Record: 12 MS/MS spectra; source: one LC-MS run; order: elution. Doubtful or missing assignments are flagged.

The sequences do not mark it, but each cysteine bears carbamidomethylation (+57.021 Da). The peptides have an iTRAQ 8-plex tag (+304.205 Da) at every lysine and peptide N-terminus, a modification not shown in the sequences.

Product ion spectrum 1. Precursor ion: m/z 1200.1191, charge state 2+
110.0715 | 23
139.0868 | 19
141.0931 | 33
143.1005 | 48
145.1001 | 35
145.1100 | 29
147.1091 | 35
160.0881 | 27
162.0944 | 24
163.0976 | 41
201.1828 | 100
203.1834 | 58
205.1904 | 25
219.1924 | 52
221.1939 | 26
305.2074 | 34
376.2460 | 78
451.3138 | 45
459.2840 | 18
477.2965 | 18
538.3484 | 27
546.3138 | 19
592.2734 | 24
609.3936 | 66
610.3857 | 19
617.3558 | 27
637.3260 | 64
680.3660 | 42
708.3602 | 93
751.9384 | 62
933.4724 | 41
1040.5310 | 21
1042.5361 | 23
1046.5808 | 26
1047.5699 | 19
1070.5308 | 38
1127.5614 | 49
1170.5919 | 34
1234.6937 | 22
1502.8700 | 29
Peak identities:
| m/z | ion |
|---|---|
| 451.3138 | y(1)+ +K |
| 538.3484 | y(2)+ +S |
| 609.3936 | y(3)+ +A |
| 1046.5808 | y(8)+ |
| 376.2460 | b(1)+ +A |
| 477.2965 | b(2)+ +T |
| 637.3260 | b(3)+ +C |
| 708.3602 | b(4)+ +A |
| 933.4724 | b(6)+ +PQ |
| 1070.5308 | b(7)+ +H |
| 1127.5614 | b(8)+ +G |
| 459.2840 | b(2)-H2O+ |
| 680.3660 | a(4)+ |
| 1042.5361 | a(7)+ |
| 110.0715 | Imm-H |
Top candidate: ATCAPQHGAPGPGPADASK isolated at M+1, probability 99%
Modified residues: only the fixed ones; Protein match: Filamin-A (FLNA, P21333); Measured neutral mass: 2398.224 Da (M+1 peak); Residues the ladder does not order: P5-Q6, A9-G11, P12-D16

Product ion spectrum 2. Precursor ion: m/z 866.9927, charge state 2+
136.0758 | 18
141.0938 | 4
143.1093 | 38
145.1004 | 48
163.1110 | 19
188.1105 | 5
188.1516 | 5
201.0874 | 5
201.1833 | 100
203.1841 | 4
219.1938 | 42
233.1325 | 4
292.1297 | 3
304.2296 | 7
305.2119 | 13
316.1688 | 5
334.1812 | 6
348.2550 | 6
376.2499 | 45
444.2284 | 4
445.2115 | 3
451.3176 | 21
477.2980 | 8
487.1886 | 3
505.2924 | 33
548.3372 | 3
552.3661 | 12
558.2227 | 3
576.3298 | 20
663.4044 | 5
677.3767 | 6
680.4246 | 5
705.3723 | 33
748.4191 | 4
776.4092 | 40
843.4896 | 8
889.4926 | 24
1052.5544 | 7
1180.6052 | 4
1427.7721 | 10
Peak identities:
| m/z | ion |
|---|---|
| 451.3176 | y(1)+ +K |
| 552.3661 | y(2)+ +T |
| 680.4246 | y(3)+ +Q |
| 843.4896 | y(4)+ +Y |
| 376.2499 | b(1)+ +A |
| 505.2924 | b(2)+ +E |
| 576.3298 | b(3)+ +A |
| 705.3723 | b(4)+ +E |
| 776.4092 | b(5)+ +A |
| 889.4926 | b(6)+ +L |
| 1052.5544 | b(7)+ +Y |
| 1180.6052 | b(8)+ +Q |
| 663.4044 | y(3)-NH3+ |
| 348.2550 | a(1)+ |
| 477.2980 | a(2)+ |
| 548.3372 | a(3)+ |
| 677.3767 | a(4)+ |
| 748.4191 | a(5)+ |
| 201.0874 | int EA |
| 292.1297 | int YQ |
| 136.0758 | Imm-Y |
| 305.2119 | whole tag |
Top candidate: AEAEALYQTK isolated at M+1, probability 99%
Modified residues: only the fixed ones; Measured neutral mass: 1731.971 Da (M+1 peak); Residues the ladder does not order: none

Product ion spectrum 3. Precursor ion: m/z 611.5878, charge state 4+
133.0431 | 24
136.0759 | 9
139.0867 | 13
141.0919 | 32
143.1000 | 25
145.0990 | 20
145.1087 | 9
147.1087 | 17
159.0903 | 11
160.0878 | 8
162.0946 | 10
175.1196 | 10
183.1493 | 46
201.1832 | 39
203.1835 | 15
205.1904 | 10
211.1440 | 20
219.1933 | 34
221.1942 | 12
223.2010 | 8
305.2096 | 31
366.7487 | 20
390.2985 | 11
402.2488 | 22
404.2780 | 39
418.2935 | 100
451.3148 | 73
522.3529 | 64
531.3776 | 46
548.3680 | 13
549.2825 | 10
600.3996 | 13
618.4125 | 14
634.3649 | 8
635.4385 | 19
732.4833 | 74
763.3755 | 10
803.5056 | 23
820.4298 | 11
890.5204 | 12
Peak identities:
| m/z | ion |
|---|---|
| 451.3148 | y(1)+ +K |
| 522.3529 | y(2)+ +A |
| 635.4385 | y(3)+ +L |
| 732.4833 | y(4)+ +P |
| 366.7487 | y(4)++ |
| 820.4298 | y(12)++ |
| 418.2935 | b(1)+ +I |
| 531.3776 | b(2)+ +I |
| 618.4125 | b(3)+ +S |
| 803.5056 | b(5)+ +NA |
| 890.5204 | b(6)+ +S |
| 600.3996 | b(3)-H2O+ |
| 390.2985 | a(1)+ |
| 183.1493 | int PL-CO |
| 211.1440 | int PL |
| 133.0431 | Imm-C(cam) |
| 305.2096 | whole tag |
Top candidate: IISNASCTTNCLAPLAK isolated at M+1, probability 98%
Modified residues: only the fixed ones; Protein match: Glyceraldehyde-3-phosphate dehydrogenase (GAPDH, P04406); Measured neutral mass: 2442.322 Da (M+1 peak); Residues the ladder does not order: N4-A5, C7-A13

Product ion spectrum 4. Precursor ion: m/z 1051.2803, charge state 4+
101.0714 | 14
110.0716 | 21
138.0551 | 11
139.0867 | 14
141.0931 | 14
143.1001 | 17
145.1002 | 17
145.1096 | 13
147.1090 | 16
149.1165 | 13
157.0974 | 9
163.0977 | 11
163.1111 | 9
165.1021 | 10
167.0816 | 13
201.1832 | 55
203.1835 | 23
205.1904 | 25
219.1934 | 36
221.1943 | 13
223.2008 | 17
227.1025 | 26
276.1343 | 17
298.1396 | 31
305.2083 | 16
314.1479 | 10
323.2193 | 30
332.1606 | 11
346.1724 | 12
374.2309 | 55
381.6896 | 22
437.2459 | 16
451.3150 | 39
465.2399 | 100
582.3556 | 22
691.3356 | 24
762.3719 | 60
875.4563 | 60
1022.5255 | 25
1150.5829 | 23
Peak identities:
| m/z | ion |
|---|---|
| 451.3150 | y(1)+ +K |
| 465.2399 | b(1)+ +C |
| 691.3356 | b(3)+ +PE |
| 762.3719 | b(4)+ +A |
| 875.4563 | b(5)+ +L |
| 1022.5255 | b(6)+ +F |
| 1150.5829 | b(7)+ +Q |
| 437.2459 | a(1)+ |
| 298.1396 | int PEA |
| 101.0714 | Imm-Q |
| 110.0716 | Imm-H |
Top candidate: CPEALFQPCFLGM(+15.99)ESCGIHKTTFNSIVK isolated at M+2, probability 35% or CPEALFQPCFLGM(+15.99)ESCGIHKTTFN(+0.98)SIVK isolated at M+1, probability 35% or CPEALFQP(+15.99)CFLGMESCGIHKTTFNSIVK isolated at M+2, probability 20%
Protein match: Putative beta-actin-like protein 3 (POTEKP, Q9BYX7); Measured neutral mass: 4201.092 Da (M+2 peak)

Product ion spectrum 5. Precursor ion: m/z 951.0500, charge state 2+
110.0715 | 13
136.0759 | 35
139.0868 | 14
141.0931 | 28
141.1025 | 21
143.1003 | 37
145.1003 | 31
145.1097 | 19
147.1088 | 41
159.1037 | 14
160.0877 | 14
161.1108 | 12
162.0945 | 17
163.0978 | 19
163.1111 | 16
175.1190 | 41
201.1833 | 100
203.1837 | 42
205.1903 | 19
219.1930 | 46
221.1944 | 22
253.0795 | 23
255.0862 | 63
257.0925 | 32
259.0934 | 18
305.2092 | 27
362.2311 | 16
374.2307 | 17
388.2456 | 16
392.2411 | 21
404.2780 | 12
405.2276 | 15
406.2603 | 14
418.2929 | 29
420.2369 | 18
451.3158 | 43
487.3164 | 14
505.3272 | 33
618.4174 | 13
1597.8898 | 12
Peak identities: nothing assigned
Top candidate: no confident match
Measured neutral mass: 1900.085 Da

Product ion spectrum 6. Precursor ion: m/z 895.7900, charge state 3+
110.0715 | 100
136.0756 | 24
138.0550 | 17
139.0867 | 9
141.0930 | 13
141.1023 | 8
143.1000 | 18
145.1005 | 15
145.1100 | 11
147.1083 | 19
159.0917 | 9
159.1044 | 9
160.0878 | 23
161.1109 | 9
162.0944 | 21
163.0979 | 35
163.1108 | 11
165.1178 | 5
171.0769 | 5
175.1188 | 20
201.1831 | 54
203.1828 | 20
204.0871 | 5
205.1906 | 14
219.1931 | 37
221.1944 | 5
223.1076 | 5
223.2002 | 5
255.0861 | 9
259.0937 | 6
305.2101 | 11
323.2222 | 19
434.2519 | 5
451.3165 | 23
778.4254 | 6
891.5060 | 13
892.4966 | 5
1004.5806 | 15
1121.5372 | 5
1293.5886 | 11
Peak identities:
| m/z | ion |
|---|---|
| 175.1188 | y(1)+ +R |
| 1121.5372 | y(9)+ |
| 1293.5886 | y(11)+ +GD |
| 778.4254 | b(5)+ |
| 891.5060 | b(6)+ +L |
| 1004.5806 | b(7)+ +L |
| 110.0715 | Imm-H |
| 305.2101 | whole tag |
Top candidate: SGDTLLLLHHGDFSAEEVFHR isolated at M+1, probability 75%
Measured neutral mass: 2684.348 Da (M+1 peak)

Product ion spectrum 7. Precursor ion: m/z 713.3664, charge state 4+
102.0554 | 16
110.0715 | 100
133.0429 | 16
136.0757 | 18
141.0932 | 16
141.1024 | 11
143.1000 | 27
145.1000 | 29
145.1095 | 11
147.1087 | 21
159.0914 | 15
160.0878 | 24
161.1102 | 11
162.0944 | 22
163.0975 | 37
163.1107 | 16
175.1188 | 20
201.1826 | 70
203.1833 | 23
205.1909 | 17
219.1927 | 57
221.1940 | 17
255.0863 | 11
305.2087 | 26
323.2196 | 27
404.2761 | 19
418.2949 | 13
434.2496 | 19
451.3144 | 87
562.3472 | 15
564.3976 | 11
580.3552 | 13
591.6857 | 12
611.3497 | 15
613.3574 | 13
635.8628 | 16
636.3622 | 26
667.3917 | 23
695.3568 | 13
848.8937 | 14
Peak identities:
| m/z | ion |
|---|---|
| 451.3144 | y(1)+ +K |
| 580.3552 | y(2)+ +E |
| 667.3917 | y(3)+ +S |
| 434.2496 | b(1)+ +E |
| 695.3568 | b(3)+ +FN |
| 848.8937 | b(12)++ |
| 562.3472 | y(2)-H2O+ |
| 102.0554 | Imm-E |
| 110.0715 | Imm-H |
| 133.0429 | Imm-C(cam) |
| 305.2087 | whole tag |
Top candidate: EFNAETFTFHAD(-18.01)ICTLSEK, probability 15% or EFNAE(-18.01)TFTFHADICTLSEK, probability 15% or EFNAET(-18.01)FTFHADICTLSEK, probability 5% or EFNAETFT(-18.01)FHADICTLSEK, probability 5%
The fragments leave the site open.
Measured neutral mass: 2849.436 Da

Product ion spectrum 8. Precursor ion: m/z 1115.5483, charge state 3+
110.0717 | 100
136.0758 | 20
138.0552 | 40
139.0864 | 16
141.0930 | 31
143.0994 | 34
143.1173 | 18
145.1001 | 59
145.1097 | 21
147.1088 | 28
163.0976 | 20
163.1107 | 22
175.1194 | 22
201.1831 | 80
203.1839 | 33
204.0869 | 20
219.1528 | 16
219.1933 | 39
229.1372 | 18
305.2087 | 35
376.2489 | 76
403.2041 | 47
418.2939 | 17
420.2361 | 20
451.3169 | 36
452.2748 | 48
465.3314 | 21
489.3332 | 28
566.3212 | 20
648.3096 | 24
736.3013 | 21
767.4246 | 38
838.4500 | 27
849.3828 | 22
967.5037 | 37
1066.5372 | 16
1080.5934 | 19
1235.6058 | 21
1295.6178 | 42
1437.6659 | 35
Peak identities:
| m/z | ion |
|---|---|
| 175.1194 | y(1)+ +R |
| 403.2041 | y(3)+ +NN |
| 736.3013 | y(6)+ +SMD |
| 849.3828 | y(7)+ +L |
| 1235.6058 | y(11)+ |
| 1437.6659 | y(13)+ +SD |
| 376.2489 | b(1)+ +A |
| 489.3332 | b(2)+ +L |
| 767.4246 | b(4)+ +YD |
| 838.4500 | b(5)+ +A |
| 967.5037 | b(6)+ +E |
| 1080.5934 | b(7)+ +L |
| 110.0717 | Imm-H |
| 136.0758 | Imm-Y |
Top candidate: ALYDAELSQMQTHISDTSVVLSMDNNR isolated at M+2, probability 90%
Modified residues: only the fixed ones; Measured neutral mass: 3343.623 Da (M+2 peak); Residues the ladder does not order: Y3-D4, S8-I14, S15-D16, T17-V20, S22-D24

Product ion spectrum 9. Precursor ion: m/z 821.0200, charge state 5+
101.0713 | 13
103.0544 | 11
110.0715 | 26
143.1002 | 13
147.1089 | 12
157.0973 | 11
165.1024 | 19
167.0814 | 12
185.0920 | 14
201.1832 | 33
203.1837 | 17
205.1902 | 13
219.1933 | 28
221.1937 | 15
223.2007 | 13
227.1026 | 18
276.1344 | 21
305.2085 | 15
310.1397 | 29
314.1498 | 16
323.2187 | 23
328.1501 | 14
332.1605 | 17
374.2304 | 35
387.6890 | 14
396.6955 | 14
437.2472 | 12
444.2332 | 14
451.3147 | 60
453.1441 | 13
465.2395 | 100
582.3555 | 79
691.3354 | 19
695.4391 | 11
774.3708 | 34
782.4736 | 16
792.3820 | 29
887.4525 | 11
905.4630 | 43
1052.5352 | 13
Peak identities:
| m/z | ion |
|---|---|
| 451.3147 | y(1)+ +K |
| 582.3555 | y(2)+ +M |
| 695.4391 | y(3)+ +I |
| 782.4736 | y(4)+ +S |
| 310.1397 | int PET-H2O |
| 314.1498 | int PSF-H2O |
| 328.1501 | int PET |
| 332.1605 | int PSF |
| 101.0713 | Imm-Q |
| 110.0715 | Imm-H |
Top candidate: FRCPETLFQPSFIGMESAGIHETTYNSIMK isolated at M+1, probability 55% or FRCPETLFQPSFIGMESAGIHETTYN(+0.98)SIMK, probability 5%
The extra dalton could be deamidation or an isotope peak.
Measured neutral mass: 4100.064 Da (M+1 peak)

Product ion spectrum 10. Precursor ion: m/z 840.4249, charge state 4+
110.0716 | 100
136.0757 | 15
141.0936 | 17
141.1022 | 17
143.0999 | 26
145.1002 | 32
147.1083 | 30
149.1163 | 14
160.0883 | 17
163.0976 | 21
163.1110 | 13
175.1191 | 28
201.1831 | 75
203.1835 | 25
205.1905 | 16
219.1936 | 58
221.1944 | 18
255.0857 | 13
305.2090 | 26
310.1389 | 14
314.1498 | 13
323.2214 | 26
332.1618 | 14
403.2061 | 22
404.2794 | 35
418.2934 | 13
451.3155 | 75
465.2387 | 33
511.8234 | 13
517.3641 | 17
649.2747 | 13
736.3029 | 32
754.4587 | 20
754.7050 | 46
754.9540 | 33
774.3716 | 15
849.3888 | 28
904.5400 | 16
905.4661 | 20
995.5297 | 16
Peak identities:
| m/z | ion |
|---|---|
| 175.1191 | y(1)+ +R |
| 403.2061 | y(3)+ +NN |
| 649.2747 | y(5)+ +MD |
| 736.3029 | y(6)+ +S |
| 849.3888 | y(7)+ +L |
| 404.2794 | b(1)+ +V |
| 517.3641 | b(2)+ +L |
| 995.5297 | b(6)+ |
| 332.1618 | int LSM |
| 110.0716 | Imm-H |
| 136.0757 | Imm-Y |
Top candidate: VLYDAELSQMQTHVSDTSVVLSMDNNR isolated at M+2, probability 85%
Modified residues: only the fixed ones; Protein match: Keratin, type II cytoskeletal 4 (KRT4, P19013); Measured neutral mass: 3357.670 Da (M+2 peak); Residues the ladder does not order: Y3-E6, L7-V20, M23-D24

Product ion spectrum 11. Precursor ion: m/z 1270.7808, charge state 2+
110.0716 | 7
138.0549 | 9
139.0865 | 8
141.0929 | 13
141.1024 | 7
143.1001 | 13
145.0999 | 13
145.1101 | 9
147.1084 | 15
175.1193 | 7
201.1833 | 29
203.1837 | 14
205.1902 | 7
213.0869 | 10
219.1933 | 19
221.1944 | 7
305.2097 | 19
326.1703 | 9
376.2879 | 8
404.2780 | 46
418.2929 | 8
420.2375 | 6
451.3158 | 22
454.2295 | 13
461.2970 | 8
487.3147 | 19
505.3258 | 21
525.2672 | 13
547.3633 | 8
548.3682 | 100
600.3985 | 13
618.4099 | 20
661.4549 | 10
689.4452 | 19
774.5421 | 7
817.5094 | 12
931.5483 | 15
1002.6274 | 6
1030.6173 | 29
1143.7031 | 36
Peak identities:
| m/z | ion |
|---|---|
| 451.3158 | y(1)+ +K |
| 548.3682 | y(2)+ +P |
| 661.4549 | y(3)+ +L |
| 774.5421 | y(4)+ +L |
| 404.2780 | b(1)+ +V |
| 505.3258 | b(2)+ +T |
| 618.4099 | b(3)+ +I |
| 689.4452 | b(4)+ +A |
| 817.5094 | b(5)+ +Q |
| 931.5483 | b(7)+ +GG |
| 1030.6173 | b(8)+ +V |
| 1143.7031 | b(9)+ +L |
| 487.3147 | b(2)-H2O+ |
| 600.3985 | b(3)-H2O+ |
| 376.2879 | a(1)+ |
| 1002.6274 | a(8)+ |
| 454.2295 | int PNIQ(+0.98) |
| 525.2672 | int PNIQ(+0.98)A |
| 305.2097 | whole tag |
Top candidate: VTIAQGGVLPNIQ(+0.98)AVLLPK, probability 60% or VTIAQGGVLPN(+0.98)IQAVLLPK, probability 20% or VTIAQGGVLPNIQAVLLPK isolated at M+1, probability 10%
Measured neutral mass: 2539.547 Da

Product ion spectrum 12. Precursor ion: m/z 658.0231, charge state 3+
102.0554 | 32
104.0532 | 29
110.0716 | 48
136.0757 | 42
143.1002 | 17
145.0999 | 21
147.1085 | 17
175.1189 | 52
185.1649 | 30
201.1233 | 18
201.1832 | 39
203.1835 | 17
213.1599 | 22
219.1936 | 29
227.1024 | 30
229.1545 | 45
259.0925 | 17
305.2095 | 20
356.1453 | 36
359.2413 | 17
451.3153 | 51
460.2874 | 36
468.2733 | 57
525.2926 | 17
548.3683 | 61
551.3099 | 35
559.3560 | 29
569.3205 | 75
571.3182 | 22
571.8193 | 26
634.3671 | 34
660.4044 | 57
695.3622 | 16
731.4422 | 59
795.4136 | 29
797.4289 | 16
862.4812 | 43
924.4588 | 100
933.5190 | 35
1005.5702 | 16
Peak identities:
| m/z | ion |
|---|---|
| 175.1189 | y(1)+ +R |
| 359.2413 | y(3)+ +AL |
| 460.2874 | y(4)+ +T |
| 559.3560 | y(5)+ +V |
| 660.4044 | y(6)+ +T |
| 731.4422 | y(7)+ +A |
| 862.4812 | y(8)+ +M |
| 933.5190 | y(9)+ +A |
| 468.2733 | b(1)+ +Y |
| 569.3205 | b(2)+ +T |
| 795.4136 | b(4)+ +PE |
| 924.4588 | b(5)+ +E |
| 551.3099 | b(2)-H2O+ |
| 201.1233 | int TV |
| 227.1024 | int PE |
| 259.0925 | int EE |
| 356.1453 | int PEE |
| 102.0554 | Imm-E |
| 104.0532 | Imm-M |
| 136.0757 | Imm-Y |
Top candidate: YTPEEIAMATVTALR isolated at M+2, probability 99%
Modified residues: only the fixed ones; Protein match: Fructose-bisphosphate aldolase C (ALDOC, P09972); Measured neutral mass: 1971.047 Da (M+2 peak); Residues the ladder does not order: P3-E4, A13-L14

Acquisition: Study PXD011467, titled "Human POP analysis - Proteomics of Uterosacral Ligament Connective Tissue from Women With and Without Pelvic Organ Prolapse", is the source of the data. The sample derives from Homo sapiens. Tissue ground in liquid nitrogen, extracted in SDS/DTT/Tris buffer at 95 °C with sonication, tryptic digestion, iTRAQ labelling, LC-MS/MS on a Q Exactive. Sample conditions: material: uterosacral ligament connective tissue. The protease here was trypsin. Acquisition instrument: Q Exactive.